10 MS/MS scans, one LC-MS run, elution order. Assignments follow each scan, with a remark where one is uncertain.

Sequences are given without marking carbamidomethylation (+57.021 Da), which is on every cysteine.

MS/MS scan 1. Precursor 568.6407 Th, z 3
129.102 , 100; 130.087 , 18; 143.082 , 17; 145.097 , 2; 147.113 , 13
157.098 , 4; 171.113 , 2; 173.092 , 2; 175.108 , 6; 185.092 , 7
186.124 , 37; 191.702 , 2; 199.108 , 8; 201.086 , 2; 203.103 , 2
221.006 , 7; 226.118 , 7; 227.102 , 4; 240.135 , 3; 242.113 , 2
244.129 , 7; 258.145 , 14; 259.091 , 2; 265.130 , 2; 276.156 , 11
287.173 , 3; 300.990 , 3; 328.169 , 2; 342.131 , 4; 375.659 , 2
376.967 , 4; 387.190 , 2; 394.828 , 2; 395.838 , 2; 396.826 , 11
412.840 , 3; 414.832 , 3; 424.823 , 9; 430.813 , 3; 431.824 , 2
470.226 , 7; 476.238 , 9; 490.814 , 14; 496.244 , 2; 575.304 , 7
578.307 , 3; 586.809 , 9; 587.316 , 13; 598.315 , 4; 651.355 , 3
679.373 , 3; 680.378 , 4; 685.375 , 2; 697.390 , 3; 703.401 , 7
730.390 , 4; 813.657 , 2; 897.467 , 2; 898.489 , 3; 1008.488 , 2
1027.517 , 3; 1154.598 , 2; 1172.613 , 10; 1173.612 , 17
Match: AATTGKPEDKKVAEEK isolated at M+2 [0.99]
PTMs: none
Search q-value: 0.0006
Measured neutral mass: 1702.900 Da (M+2 peak)
Residues whose order the peaks leave open: G5-K6, P7-K10
Marked peaks:
y1	147.113
y2	276.156
y3++	203.103
y4	476.238
y5	575.304
y6	703.401
y10	1172.613
y10++	586.809
y12++	679.373
b2	143.082
b3	244.129
y1-H2O	129.102
y1-NH3	130.087
y2-H2O	258.145
y3-H2O	387.190
y10-H2O	1154.598
b3-H2O	226.118
int(TGK)	287.173
int(PED)	342.131
int(KPED)	470.226
int(PEDKKV)	697.390
y10 M+1	1173.612

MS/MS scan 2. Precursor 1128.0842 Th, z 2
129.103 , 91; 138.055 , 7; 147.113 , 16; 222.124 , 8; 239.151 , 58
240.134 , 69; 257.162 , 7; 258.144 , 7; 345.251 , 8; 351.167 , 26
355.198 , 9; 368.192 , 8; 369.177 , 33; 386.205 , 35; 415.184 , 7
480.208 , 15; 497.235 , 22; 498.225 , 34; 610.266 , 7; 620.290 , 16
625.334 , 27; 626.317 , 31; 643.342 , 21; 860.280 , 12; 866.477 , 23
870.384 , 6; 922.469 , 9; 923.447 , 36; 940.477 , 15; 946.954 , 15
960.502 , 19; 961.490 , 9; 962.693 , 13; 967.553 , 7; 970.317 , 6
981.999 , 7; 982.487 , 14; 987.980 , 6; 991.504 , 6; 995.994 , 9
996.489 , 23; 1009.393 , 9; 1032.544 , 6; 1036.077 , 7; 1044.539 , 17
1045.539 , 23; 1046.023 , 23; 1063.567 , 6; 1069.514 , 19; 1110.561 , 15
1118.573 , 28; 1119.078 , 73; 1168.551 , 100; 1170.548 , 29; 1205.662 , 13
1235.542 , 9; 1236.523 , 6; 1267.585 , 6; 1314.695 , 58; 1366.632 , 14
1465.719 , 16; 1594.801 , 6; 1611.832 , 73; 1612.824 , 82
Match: QKEEKPAEPEKTQEQEVVK isolated at M+1 [0.90]
PTMs: none
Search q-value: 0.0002
Measured neutral mass: 2254.154 Da (M+1 peak)
Residues whose order the peaks leave open: Q1-K2, E4-K5, P6-E8, P9-K11, T12-E16
Marked peaks:
y1	147.113
y3	345.251
y8	960.502
y11	1314.695
y14	1611.832
b2	257.162
b3	386.205
b5	643.342
b8	940.477
y1-H2O	129.103
y14-NH3	1594.801
b2-H2O	239.151
b2-NH3	240.134
b3-H2O	368.192
b3-NH3	369.177
b4-H2O	497.235
b4-NH3	498.225
b5-H2O	625.334
b5-NH3	626.317
b8-H2O	922.469
b8-NH3	923.447
b16-NH3++	946.954
b17-H2O++	995.994
b17-NH3++	996.489
b18-NH3++	1046.023
parent-H2O++	1118.573
parent-NH3++	1119.078
int(KE)	258.144
int(EKP)	355.198
y14 M+1	1612.824

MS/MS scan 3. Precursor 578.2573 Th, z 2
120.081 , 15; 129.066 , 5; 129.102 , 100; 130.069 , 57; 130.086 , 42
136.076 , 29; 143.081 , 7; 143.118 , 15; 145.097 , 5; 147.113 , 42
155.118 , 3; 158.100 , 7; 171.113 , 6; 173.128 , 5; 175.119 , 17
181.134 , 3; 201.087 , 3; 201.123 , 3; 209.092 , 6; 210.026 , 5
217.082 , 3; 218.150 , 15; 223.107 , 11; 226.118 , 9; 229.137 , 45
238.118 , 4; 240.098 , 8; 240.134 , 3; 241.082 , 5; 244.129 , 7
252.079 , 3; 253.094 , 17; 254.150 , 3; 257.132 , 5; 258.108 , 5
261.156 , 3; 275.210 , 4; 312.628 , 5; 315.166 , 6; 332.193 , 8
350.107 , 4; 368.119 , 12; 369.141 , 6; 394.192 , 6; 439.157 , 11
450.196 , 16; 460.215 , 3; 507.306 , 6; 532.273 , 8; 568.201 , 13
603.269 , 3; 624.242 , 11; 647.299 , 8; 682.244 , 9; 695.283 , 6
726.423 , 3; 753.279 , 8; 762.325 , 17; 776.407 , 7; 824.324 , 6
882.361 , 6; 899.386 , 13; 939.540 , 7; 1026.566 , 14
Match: [Delta:H(2)C(2)]-VMHDDAENAK [0.85]; alternatively other [0.15]
PTMs: an acetaldehyde adduct on the N-terminus
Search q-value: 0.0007
Measured neutral mass: 1154.500 Da
Residues whose order the peaks leave open: V1-M2
Marked peaks:
y1	147.113
y2	218.150
y3	332.193
y5	532.273
y6	647.299
y7	762.325
y8	899.386
y8++	450.196
b2	257.132
b3	394.192
b5	624.242
b5++	312.628
b6	695.283
b7	824.324
y1-H2O	129.102
y1-NH3	130.086
y2-NH3	201.123
y3-NH3	315.166
y8-NH3	882.361
a2	229.137
int(HDD)	368.119
int(HDDA)	439.157

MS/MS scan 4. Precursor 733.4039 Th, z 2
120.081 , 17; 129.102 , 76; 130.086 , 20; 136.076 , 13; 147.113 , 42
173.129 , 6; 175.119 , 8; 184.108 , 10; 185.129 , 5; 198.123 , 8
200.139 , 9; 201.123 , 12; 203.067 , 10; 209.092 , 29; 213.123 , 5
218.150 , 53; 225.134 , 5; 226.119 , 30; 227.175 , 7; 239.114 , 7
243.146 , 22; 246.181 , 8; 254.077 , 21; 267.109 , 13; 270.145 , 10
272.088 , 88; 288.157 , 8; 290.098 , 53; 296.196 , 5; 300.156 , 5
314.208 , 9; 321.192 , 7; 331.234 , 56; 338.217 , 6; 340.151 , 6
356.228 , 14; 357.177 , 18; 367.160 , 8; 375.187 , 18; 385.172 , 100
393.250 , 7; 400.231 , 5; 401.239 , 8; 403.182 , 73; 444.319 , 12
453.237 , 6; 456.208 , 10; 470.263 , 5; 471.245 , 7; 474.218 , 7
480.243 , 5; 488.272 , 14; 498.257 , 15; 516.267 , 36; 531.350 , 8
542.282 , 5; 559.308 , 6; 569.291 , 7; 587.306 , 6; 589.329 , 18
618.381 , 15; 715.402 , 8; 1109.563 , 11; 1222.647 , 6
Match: NKINASNDTLFVK isolated at M+2 [0.70]; alternatively NKINASN[Deamidated]DTLFVK isolated at M+1 [0.20]; alternatively other [0.10]
Measured neutral mass: 1464.793 Da (M+2 peak)
Marked peaks (top candidate):
y1	147.113
y2	246.181
y3	393.250
b2	243.146
b3	356.228
y1-H2O	129.102
y1-NH3	130.086
b2-H2O	225.134
b2-NH3	226.119
b3-H2O	338.217
imm. F	120.081

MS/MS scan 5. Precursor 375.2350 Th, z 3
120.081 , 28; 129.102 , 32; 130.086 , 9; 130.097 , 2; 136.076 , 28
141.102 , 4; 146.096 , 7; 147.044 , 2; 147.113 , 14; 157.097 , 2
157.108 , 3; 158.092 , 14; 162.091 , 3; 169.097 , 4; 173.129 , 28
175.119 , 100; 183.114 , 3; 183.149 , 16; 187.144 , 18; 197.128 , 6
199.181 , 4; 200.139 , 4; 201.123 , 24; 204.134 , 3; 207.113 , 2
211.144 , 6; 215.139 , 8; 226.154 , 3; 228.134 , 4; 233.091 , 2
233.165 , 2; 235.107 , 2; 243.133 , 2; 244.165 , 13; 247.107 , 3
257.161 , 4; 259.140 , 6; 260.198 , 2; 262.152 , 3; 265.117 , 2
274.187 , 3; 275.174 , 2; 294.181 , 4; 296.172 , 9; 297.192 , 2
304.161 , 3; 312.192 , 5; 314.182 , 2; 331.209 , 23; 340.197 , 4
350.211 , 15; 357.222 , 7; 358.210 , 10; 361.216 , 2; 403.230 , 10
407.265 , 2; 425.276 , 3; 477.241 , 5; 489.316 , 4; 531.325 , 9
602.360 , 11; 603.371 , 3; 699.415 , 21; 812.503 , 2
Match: PITLPAKVER [0.90]
PTMs: none
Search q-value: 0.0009
Measured neutral mass: 1122.683 Da
Residues whose order the peaks leave open: P1-I2
Marked peaks:
y1	175.119
y2	304.161
y3	403.230
y4	531.325
y5	602.360
y6	699.415
y6++	350.211
y7	812.503
b2	211.144
b3	312.192
b4	425.276
y1-H2O	157.108
y1-NH3	158.092
y4-H2O++	257.161
b3-H2O	294.181
b4-H2O	407.265
a2	183.149
int(PAK)	297.192

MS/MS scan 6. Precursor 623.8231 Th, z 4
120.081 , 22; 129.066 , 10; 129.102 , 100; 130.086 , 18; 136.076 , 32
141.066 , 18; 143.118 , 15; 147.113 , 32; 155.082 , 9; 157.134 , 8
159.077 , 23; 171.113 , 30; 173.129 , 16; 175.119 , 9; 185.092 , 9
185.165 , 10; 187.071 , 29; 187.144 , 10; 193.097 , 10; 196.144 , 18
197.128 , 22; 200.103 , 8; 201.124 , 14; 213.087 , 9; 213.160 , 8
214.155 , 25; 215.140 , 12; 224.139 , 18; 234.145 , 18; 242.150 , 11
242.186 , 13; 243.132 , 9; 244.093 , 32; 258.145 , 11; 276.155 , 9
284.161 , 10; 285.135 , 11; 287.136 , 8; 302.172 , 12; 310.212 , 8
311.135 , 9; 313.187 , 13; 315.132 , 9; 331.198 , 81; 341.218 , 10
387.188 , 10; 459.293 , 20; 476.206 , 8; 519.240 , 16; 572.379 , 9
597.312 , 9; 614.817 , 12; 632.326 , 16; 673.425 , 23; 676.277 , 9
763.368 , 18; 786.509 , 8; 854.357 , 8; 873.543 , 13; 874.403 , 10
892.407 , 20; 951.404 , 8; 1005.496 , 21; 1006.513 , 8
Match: IGEGAALFHYNSNNESLTLKPSK isolated at M+2 [0.90]
PTMs: none
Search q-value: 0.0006
Measured neutral mass: 2491.263 Da (M+2 peak)
Residues whose order the peaks leave open: I1-G2, E3-E15
Marked peaks:
y1	147.113
y2	234.145
y3	331.198
y4	459.293
y5	572.379
y6	673.425
y7	786.509
y8	873.543
b2	171.113
y1-H2O	129.102
y1-NH3	130.086
y3-H2O	313.187
a2	143.118
int(GAA)	200.103
int(GEG)	244.093
int(SLT-H2O)	284.161
int(SLT)	302.172
int(GEGA)	315.132
imm. F	120.081
imm. Y	136.076

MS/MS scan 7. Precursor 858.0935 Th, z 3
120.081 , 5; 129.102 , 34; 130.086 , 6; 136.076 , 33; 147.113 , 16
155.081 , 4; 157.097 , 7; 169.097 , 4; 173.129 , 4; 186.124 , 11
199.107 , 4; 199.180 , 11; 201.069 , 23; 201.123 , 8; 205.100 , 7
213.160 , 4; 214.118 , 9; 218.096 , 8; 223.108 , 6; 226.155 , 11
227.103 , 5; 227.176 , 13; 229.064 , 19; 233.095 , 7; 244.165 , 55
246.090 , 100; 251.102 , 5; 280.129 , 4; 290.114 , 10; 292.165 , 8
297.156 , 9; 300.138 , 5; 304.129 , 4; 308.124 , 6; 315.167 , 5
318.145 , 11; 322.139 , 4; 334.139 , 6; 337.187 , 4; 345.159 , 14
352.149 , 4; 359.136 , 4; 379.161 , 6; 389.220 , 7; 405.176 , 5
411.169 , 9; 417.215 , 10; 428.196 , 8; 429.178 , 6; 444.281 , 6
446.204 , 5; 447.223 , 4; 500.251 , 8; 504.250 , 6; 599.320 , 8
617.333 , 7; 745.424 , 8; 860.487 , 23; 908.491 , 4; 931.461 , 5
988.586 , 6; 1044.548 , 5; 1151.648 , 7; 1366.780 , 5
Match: MNVTMGSYASYTIYKPGYVSLPK isolated at M+2 [0.90]
PTMs: none
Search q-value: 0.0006
Measured neutral mass: 2571.259 Da (M+2 peak)
Residues whose order the peaks leave open: M1-N2, M5-I13, P16-V19, S20-L21
Marked peaks:
y1	147.113
y2	244.165
y4	444.281
y8	860.487
y9	988.586
y10	1151.648
b2	246.090
b3	345.159
b4	446.204
y1-H2O	129.102
y1-NH3	130.086
y2-H2O	226.155
y7-H2O	745.424
b2-NH3	229.064
b4-H2O	428.196
b4-NH3	429.178
a2	218.096
int(PG)	155.081
int(VT-CO)	173.129
int(NV-CO)	186.124
int(VT)	201.123
int(TM-CO)	205.100
int(NV)	214.118
int(SY-CO)	223.108
int(TM)	233.095
int(SY)	251.102
int(GSY-H2O)	290.114
int(YK)	292.165
int(NVT-H2O)	297.156
int(SYA-H2O)	304.129
int(GSY)	308.124
int(NVT)	315.167
int(PGY)	318.145
int(SYA)	322.139
int(SYT-H2O)	334.139
int(SYT)	352.149
int(GSYA)	379.161
int(YKP)	389.220
int(PGYV)	417.215
int(PGYVSL)	617.333
imm. Y	136.076

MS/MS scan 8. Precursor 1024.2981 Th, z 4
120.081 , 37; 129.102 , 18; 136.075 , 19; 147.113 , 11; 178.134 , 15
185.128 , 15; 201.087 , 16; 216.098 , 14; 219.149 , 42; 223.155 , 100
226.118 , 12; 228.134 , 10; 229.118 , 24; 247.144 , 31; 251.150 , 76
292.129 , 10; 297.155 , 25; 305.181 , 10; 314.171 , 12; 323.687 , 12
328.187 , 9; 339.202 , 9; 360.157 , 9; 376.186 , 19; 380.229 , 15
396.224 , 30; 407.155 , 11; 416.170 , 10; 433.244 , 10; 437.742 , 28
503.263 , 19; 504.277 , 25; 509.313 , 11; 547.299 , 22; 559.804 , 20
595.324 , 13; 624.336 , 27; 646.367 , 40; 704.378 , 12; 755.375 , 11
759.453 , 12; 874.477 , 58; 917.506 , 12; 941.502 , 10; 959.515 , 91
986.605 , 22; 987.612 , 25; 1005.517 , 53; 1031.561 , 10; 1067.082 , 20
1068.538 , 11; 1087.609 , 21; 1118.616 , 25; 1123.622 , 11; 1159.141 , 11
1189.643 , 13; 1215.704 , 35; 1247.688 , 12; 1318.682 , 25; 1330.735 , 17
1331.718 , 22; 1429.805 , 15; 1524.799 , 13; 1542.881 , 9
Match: HIPAGAVIDMLAEINTEALALDYQIVDKKPGTSIAQGTK isolated at M+2 [0.85]; alternatively HIPAGAVIDMLAEIN[Deamidated]TEALALDYQIVDKKPGTSIAQGTK isolated at M+1 [0.15]
PTMs: none
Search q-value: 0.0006
Measured neutral mass: 4093.163 Da (M+2 peak)
Residues whose order the peaks leave open: H1-I2, P3-A6, I14-E17, L21-D22, Y23-Q24, P30-I34, G37-T38
Marked peaks (top candidate):
y1	147.113
y3	305.181
y4	433.244
y5	504.277
y10	959.515
y11	1087.609
y12	1215.704
y13	1330.735
y14	1429.805
y15	1542.881
y17++	917.506
y19++	1031.561
y20++	1067.082
y21++	1123.622
y22++	1159.141
b2	251.150
b6	547.299
b7	646.367
b7++	323.687
b8	759.453
b8++	380.229
b9	874.477
b9++	437.742
b10	1005.517
b10++	503.263
b11++	559.804
b12	1189.643
b12++	595.324
b13	1318.682
y1-H2O	129.102
y10-H2O	941.502
a2	223.155
int(LA)	185.128
int(AE)	201.087
int(NT)	216.098
int(PAG)	226.118
int(IN)	228.134
int(ID)	229.118
int(YQ)	292.129
int(PAGA)	297.155
int(LAE)	314.171
int(VID)	328.187
int(IPAG)	339.202
int(IDM)	360.157
int(PAGAV)	396.224
int(DYQ)	407.155
imm. Y	136.075

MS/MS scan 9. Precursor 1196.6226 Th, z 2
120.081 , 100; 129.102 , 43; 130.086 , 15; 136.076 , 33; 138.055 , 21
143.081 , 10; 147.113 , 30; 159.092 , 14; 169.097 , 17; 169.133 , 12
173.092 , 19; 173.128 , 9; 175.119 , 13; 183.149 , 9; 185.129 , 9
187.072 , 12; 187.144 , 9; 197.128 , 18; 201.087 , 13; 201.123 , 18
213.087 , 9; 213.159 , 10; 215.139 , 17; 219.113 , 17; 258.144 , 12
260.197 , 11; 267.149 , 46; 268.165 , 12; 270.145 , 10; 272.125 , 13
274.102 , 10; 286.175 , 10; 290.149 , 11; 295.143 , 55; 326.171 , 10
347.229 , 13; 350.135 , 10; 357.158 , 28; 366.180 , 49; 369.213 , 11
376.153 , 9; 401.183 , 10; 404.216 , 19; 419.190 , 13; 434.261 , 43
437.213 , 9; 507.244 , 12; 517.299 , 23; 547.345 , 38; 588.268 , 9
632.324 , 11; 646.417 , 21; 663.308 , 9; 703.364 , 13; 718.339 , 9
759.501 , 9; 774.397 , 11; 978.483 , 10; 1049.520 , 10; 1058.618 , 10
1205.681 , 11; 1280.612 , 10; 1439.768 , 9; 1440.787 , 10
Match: FFAAESGELSFFNNALVISSLK isolated at M+1 [0.99]
PTMs: none
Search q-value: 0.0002
Measured neutral mass: 2391.231 Da (M+1 peak)
Residues whose order the peaks leave open: E5-F11, N13-A15
Marked peaks:
y1	147.113
y2	260.197
y3	347.229
y4	434.261
y5	547.345
y6	646.417
y7	759.501
y10	1058.618
y11	1205.681
b2	295.143
b3	366.180
b4	437.213
y1-H2O	129.102
y1-NH3	130.086
a2	267.149
int(AA)	143.081
int(AE-CO)	173.092
int(LS-CO)	173.128
int(AL)	185.129
int(GE)	187.072
int(AE)	201.087
int(LS)	201.123
int(LV)	213.159
int(FA)	219.113
int(AAE)	272.125
int(ESG)	274.102
int(FAA)	290.149
int(FAAE)	419.190
imm. F	120.081

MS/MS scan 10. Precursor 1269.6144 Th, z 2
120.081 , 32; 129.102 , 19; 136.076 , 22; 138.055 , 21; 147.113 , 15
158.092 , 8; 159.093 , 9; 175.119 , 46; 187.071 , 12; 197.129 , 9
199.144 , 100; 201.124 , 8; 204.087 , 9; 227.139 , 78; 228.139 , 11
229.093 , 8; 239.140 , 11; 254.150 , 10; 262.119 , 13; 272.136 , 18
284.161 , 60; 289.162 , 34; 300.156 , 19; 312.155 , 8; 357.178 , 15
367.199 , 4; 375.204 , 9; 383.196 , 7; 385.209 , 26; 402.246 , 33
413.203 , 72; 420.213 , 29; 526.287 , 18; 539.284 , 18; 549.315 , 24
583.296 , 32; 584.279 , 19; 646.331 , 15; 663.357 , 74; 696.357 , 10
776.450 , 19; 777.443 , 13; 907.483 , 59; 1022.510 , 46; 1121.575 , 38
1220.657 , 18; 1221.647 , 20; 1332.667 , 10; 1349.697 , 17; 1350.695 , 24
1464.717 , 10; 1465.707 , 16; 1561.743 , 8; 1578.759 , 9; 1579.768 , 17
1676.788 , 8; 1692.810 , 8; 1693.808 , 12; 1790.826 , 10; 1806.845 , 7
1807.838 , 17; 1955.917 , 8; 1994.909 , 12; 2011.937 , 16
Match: no reliable match
Measured neutral mass: 2537.214 Da

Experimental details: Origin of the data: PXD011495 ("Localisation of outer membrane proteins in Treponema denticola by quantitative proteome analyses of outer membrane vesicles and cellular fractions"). Taxon: Treponema denticola ATCC 35405. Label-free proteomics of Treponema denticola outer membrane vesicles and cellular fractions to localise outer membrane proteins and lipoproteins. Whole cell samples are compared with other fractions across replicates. Proteins were proteolysed with trypsin. Instrument | Q Exactive.